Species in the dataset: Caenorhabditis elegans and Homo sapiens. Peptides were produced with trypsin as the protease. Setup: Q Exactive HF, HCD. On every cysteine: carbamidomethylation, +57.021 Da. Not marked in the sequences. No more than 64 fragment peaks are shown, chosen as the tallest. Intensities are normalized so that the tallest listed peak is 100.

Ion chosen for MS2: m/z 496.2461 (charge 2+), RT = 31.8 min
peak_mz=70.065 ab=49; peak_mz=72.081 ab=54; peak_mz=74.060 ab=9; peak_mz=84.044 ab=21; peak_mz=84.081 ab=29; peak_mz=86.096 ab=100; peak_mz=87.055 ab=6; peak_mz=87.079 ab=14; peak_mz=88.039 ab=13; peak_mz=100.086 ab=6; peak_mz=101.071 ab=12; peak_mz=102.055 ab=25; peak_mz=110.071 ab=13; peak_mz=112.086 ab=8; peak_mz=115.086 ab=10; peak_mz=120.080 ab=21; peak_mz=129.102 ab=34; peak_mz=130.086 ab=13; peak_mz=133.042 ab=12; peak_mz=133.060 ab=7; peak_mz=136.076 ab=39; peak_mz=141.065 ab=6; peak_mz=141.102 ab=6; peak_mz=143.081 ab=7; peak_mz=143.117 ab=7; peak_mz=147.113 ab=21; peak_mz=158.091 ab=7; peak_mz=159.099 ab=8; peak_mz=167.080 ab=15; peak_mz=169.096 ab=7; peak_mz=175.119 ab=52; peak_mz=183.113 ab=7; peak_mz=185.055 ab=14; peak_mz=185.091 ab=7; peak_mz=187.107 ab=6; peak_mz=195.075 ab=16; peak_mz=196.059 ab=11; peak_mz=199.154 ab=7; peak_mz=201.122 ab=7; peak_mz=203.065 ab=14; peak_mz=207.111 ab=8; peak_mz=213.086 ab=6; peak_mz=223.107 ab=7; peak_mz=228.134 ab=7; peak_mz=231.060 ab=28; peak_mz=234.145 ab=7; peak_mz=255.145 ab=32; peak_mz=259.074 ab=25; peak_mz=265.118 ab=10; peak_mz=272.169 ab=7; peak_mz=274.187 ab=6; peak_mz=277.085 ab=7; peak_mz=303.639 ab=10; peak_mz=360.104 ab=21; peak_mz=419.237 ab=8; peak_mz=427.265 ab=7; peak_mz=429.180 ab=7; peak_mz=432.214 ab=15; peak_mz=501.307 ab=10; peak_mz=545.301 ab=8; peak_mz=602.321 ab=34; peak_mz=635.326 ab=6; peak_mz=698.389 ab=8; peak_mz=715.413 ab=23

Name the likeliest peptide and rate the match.
EM(ox)IGLQER (prob. 99%)

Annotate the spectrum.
[(84.044, "E-H2O immonium"), (86.096, "L/I immonium"), (101.071, "Q immonium"), (102.055, "a1"), (112.086, "R-NH3 immonium"), (158.091, "y1-NH3"), (175.119, "y1"), (213.086, "b2-CH4SO"), (259.074, "b2-H2O"), (277.085, "b2"), (429.180, "b4-H2O"), (432.214, "y3"), (545.301, "y4"), (602.321, "y5"), (698.389, "y6-NH3"), (715.413, "y6")]

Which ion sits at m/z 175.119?
m/z 175.119 is due to y1, that is, the last residue (R), charge 1+.

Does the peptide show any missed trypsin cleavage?
No.

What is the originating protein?
Afadin- and alpha-actinin-binding protein (SSX2IP, Q9Y2D8, Homo sapiens), residues 151 to 158.